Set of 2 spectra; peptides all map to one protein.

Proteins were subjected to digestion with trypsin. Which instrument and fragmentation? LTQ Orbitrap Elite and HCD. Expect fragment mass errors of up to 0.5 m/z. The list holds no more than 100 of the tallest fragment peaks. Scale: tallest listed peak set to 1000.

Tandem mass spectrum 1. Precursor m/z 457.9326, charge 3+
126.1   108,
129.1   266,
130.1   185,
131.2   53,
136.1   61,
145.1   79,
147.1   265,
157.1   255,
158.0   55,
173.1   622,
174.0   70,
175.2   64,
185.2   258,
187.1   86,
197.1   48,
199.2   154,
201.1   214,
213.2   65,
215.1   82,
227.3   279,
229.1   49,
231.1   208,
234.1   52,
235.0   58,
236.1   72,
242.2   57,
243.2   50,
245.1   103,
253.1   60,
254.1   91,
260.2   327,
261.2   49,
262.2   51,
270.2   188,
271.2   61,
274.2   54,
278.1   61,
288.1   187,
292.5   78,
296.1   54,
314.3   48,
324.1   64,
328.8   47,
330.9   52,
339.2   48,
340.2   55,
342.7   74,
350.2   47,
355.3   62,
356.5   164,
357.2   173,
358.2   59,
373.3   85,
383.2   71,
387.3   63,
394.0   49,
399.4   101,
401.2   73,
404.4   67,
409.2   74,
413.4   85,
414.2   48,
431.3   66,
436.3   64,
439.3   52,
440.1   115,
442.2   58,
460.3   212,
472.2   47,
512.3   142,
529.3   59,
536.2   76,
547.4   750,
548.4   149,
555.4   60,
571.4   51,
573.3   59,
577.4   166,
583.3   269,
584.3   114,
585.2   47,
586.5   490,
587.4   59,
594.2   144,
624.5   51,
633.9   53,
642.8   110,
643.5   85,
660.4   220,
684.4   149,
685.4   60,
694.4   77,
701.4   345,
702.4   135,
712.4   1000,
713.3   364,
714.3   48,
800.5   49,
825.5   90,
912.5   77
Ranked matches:
- SLRPEEISSIIK, probability 99%
Marked peaks:
129.1: y(1)-H2O
147.1: y(1)
173.1: a(2)
201.1: b(2)
242.2: y(2)-H2O
260.2: y(2)
339.2: b(3)-H2O
340.2: b(3)-NH3
357.2: b(3)
358.2: b(3) isotope
373.3: y(3)
413.4: b(7)++
436.3: b(4)-H2O
460.3: y(4)
547.4: y(5)
548.4: y(5) isotope
577.4: y(10)-H2O++
583.3: b(5)
584.3: b(5) isotope
586.5: y(10)++
642.8: y(11)++
660.4: y(6)
694.4: b(6)-H2O
712.4: b(6)
713.3: b(6) isotope
825.5: b(7)
912.5: b(8)

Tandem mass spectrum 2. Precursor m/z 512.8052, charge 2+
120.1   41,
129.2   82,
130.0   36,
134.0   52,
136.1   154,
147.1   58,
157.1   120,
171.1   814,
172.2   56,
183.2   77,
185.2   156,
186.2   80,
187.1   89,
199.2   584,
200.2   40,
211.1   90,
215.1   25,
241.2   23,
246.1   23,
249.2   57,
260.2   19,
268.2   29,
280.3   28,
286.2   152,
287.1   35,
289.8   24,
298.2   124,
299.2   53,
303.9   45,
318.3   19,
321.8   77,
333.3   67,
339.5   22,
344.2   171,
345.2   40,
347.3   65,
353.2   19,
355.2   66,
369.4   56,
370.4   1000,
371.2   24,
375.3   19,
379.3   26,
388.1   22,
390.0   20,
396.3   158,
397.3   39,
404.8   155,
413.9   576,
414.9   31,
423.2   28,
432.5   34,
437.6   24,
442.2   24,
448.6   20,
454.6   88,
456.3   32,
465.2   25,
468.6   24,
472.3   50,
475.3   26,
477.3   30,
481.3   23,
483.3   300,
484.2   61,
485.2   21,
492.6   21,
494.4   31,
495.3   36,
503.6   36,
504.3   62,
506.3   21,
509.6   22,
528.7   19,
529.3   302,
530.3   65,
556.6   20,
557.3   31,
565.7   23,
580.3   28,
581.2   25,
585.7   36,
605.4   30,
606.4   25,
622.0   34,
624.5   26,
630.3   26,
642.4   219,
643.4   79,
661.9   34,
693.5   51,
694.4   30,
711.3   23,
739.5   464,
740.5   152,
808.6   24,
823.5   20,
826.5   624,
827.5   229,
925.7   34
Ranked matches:
- VVSPLGKPLD, probability 99%
Marked peaks:
134.0: y(1)
171.1: a(2)
199.2: b(2)
268.2: b(3)-H2O
286.2: b(3)
344.2: y(3)
355.2: a(4)
370.4: y(7)++
404.8: y(8)-H2O++
413.9: y(8)++
472.3: y(4)
529.3: y(5)
530.3: y(5) isotope
624.5: y(6)-H2O
642.4: y(6)
643.4: y(6) isotope
739.5: y(7)
740.5: y(7) isotope
808.6: y(8)-H2O
826.5: y(8)
827.5: y(8) isotope
925.7: y(9)

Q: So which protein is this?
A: ATP synthase subunit alpha (atpA, B8I577, Ruminiclostridium cellulolyticum).

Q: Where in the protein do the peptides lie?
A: SLRPEEISSIIK (5-16), VVSPLGKPLD (110-119).

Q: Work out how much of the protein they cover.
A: Of the 505 residues in the protein, the peptides cover 22, or 4%.